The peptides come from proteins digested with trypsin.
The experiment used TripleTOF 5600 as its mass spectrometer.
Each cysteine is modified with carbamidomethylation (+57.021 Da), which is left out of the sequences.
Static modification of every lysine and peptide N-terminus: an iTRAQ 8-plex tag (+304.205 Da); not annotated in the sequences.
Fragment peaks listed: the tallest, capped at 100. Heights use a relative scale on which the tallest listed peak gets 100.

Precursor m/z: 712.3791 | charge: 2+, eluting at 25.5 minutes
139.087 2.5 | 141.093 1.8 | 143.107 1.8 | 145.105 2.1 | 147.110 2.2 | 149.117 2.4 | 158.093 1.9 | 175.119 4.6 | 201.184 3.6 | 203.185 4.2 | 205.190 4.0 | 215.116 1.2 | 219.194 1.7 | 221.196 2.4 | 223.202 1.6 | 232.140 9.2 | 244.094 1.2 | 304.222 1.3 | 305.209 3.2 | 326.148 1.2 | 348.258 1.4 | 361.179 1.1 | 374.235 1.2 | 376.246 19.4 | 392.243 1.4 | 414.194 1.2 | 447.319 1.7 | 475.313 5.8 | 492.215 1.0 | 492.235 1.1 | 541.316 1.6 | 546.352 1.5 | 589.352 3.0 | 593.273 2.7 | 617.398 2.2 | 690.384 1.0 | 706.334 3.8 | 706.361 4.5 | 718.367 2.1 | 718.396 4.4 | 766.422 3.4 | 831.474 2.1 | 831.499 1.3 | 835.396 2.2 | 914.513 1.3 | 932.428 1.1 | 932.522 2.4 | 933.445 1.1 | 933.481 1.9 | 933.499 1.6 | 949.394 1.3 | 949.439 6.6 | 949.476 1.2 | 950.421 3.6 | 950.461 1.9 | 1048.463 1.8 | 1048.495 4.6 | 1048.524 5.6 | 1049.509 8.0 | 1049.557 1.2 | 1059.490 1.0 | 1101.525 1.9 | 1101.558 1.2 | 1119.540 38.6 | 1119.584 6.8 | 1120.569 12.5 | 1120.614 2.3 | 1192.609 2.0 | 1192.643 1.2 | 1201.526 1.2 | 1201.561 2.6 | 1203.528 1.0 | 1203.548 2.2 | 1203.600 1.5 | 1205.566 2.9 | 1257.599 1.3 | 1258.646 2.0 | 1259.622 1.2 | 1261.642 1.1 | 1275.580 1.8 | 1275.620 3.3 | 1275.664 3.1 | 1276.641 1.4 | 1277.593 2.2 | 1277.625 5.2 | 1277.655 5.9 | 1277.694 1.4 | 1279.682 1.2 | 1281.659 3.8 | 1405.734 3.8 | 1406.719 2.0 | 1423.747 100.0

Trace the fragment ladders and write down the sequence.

Precursor: m/z 712.3791; charge: 2+; neutral mass: 1422.744 Da.

In the y series, reading runs from the C-terminus and begins at water plus a proton (19.018):
y1 175.119: +156.101 = R
y2 232.140: +57.021 = G
y3 361.179: +129.039 = E
y4 492.215: +131.036 = M
y5 593.273: +101.058 = T
y6 706.361: +113.088 = L/I
y7 835.396: +129.035 = E
y8 949.439: +114.043 = N
y9 1048.495: +99.056 = V
Spacing between the final y ion and MH+: 375.26 = A with the terminal +304.21

b ladder, read from the N-terminal end, beginning with a proton (1.007):
b1 376.246: +375.239 = A with the terminal +304.21
b2 475.313: +99.067 = V
b3 589.352: +114.039 = N
b4 718.396: +129.044 = E
b5 831.499: +113.103 = L/I

Peptide match AVNELTMEGR; calc. mass 1422.744 Da. Telling L from I takes more than these masses.

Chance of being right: 99%
Ion assignments:
| m/z | ion |
|---|---|
| 175.12 | y1 |
| 232.14 | y2 |
| 361.18 | y3 |
| 492.22 | y4 |
| 593.27 | y5 |
| 706.36 | y6 |
| 835.40 | y7 |
| 949.44 | y8 |
| 1048.50 | y9 |
| 376.25 | b1 |
| 475.31 | b2 |
| 589.35 | b3 |
| 718.40 | b4 |
| 831.50 | b5 |
| 932.52 | b6 |
| 1192.61 | b8 |
| 158.09 | y1-NH3 |
| 215.12 | y2-NH3 |
| 932.43 | y8-NH3 |
| 914.51 | b6-H2O |
| 348.26 | a1 |
| 447.32 | a2 |
| 1423.75 | precursor |
| 305.21 | tag ion |